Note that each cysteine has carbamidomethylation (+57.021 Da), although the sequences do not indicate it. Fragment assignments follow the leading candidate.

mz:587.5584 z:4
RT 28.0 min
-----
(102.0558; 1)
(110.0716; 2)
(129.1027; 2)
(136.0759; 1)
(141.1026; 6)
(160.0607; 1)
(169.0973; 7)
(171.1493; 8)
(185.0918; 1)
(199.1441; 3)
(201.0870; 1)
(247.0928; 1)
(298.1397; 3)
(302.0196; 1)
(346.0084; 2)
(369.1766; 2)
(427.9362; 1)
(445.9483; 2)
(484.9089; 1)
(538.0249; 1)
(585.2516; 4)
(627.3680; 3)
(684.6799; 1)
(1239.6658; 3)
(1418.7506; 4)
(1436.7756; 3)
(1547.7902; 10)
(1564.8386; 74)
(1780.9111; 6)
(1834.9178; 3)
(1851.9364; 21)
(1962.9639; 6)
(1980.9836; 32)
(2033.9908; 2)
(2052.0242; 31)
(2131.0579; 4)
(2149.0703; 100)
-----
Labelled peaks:
y5 627.37
y10 1239.67
y13 +PVE 1564.84
y15 +TD 1780.91
y16 +A 1851.94
y17 +E 1980.98
y18 +A 2052.02
y18^3+ 684.68
y19 +P 2149.07
y19^4+ 538.02
b2 +VV 199.14
y13-17 1547.79
y16-17 1834.92
y17-18 1962.96
y18-18 2033.99
y19-18 2131.06
a2 171.15
internal-PA-28 141.10
internal-PA 169.10
internal-AE 201.09
internal-PAE 298.14
internal-PAEA 369.18
internal-PAEATD 585.25
Imm-E 102.06
Putative IDs: {"VVPAEATDPVEQRAQEAPRRQ": "strong, 90%"}
Calculated monoisotopic mass: 2346.2040 Da
Protein match: Cholecystokinin (Cck, P09240)
Organism: Mus musculus
Residues whose order the peaks leave open: T7-D8, P9-E11, Q12-E16, A17-Q21

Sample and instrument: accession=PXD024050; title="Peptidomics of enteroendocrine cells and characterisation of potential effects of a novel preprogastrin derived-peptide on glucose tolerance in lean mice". The origin of the sample is Mus musculus. Note that the peptides were measured with no protease digestion. Acquisition was done on Q Exactive.